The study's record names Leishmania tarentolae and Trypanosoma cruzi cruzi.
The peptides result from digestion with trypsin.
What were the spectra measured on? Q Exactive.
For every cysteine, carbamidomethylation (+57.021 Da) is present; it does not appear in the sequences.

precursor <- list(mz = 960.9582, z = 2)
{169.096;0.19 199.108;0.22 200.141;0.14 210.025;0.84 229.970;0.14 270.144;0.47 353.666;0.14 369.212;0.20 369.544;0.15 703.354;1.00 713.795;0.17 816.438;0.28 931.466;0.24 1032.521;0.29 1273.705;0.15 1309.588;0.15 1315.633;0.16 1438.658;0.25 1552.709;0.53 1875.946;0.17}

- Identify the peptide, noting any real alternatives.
  - TPAVNENYTDIPVSNMR: 0.99

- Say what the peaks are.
  703.35	y6
1552.71	y13
270.14	b3
1032.52	y9
816.44	y7
1438.66	y12
931.47	y8
199.11	b2
369.21	b4
169.10	internal PA